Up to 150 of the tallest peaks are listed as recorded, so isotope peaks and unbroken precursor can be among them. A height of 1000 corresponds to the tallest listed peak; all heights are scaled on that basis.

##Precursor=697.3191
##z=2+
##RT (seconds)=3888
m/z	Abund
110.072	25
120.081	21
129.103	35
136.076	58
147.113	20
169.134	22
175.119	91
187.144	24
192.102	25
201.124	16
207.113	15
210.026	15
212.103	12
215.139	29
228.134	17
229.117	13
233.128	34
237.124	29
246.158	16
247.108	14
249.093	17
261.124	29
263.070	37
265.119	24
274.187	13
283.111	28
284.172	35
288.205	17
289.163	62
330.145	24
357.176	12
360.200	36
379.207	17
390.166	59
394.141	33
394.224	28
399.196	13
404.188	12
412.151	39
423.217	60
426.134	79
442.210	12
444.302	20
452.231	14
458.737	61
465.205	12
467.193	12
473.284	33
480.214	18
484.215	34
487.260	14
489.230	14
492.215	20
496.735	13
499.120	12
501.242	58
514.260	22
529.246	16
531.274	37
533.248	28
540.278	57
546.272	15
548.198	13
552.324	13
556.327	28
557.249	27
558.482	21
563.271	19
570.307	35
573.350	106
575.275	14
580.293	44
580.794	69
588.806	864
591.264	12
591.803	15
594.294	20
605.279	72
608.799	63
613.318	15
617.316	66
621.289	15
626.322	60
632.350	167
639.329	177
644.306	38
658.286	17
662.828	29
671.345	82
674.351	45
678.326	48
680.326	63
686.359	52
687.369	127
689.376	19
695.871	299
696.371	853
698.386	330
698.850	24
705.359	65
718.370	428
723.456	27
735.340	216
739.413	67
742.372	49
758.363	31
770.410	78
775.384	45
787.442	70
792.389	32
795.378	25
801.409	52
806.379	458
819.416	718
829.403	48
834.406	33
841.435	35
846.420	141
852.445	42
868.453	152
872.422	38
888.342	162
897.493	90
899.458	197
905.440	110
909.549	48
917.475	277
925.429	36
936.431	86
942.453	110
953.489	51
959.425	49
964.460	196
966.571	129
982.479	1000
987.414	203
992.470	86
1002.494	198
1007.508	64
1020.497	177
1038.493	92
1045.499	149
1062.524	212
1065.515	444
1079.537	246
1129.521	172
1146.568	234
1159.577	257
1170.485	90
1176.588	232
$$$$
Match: YTM(+15.99)YTMNLNAR
Certainty: almost certain
Competing matches: nothing close
Modifications: oxidation on M3
Calculated monoisotopic mass: 1392.6166 Da
Mass error: +5.0 ppm
Backbone bonds with an ion: 8 of 10
Residues the ladder does not order: Y1-T2, M6-N7
Peak assignments: 136.08: immonium Y; 175.12: y1; 237.12: a2; 246.16: y2; 247.11: b2-H2O; 265.12: b2; 360.20: y3; 394.14: b3-H2O; 412.15: b3; 473.28: y4; 718.37: y6; 801.41: y7-H2O; 819.42: y7; 964.46: y8-H2O; 982.48: y8; 1065.52: y9-CH4SO; 1129.52: y9

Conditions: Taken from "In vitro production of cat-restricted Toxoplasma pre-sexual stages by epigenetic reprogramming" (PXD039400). The study covers Homo sapiens and Toxoplasma gondii RH. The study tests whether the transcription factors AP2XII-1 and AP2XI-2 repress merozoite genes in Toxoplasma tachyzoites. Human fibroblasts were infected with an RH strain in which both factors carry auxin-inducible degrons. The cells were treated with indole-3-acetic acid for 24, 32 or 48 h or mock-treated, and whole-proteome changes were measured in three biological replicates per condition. Experimental condition: strain: RH AP2XII-1 mAID / AP2XI-2 mAID; material: infected human foreskin fibroblast cells; genotype: AP2XII-1 and AP2XI-2 conditional double knockdown (auxin-inducible degron); treatment: indole-3-acetic acid (AP2 depletion); time: 48 h; medium: DMEM with 10% fetal bovine serum. Digestion: trypsin. Measurements were performed with Q Exactive HF as the instrument.